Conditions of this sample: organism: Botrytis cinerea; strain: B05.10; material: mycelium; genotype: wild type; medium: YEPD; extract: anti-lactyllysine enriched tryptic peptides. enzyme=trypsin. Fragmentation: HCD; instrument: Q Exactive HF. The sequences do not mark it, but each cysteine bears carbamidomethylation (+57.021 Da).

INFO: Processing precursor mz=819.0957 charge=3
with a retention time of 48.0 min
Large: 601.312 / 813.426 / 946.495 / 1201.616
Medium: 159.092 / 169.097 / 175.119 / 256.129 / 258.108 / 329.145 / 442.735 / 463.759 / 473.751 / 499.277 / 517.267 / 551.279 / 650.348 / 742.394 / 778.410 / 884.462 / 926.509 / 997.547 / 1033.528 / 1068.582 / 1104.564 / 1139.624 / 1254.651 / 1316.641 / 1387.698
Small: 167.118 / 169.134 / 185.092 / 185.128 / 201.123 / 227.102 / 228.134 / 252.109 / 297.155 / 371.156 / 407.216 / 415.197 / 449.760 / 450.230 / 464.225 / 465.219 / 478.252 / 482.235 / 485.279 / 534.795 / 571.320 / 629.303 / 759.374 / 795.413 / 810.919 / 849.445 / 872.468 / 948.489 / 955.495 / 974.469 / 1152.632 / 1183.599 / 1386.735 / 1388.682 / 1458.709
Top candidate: GTHSVFLALAAADPASPAQVTSSTR (good, 90%)
Mods: none; Calculated mass: 2454.2503 Da; Intensity explained: 82%; Cleavages seen: 18 of 24; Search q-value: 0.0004; Precursor neutral mass: 2454.265 Da; Residues whose order the peaks leave open: G1-V5, S22-T24
Annotated peaks: internal-PA (169.10), y_1 (175.12), internal-SP (185.09), internal-LA (185.13), internal-VT (201.12), internal-QV (228.13), internal-PAS (256.13), internal-AAD (258.11), internal-PAQ (297.16), internal-AAAD (329.15), internal-DPAS (371.16), b_8++ (407.22), y_4 (450.23), b_9++ (463.76), b_5-H2O (464.23), y_9++ (473.75), b_5 (482.24), b_10++ (499.28), y_10++ (517.27), b_11++ (534.80), y_5 (551.28), y_12++ (601.31), b_6 (629.30), y_6 (650.35), b_7 (742.39), y_7 (778.41), b_8-H2O (795.41), b_8 (813.43), y_8 (849.45), b_9 (926.51), y_9 (946.50), b_10 (997.55), y_10 (1033.53), b_11 (1068.58), y_11 (1104.56), b_12 (1139.62), y_12-H2O (1183.60), y_12 (1201.62), b_13 (1254.65), y_13 (1316.64), y_15 (1458.71)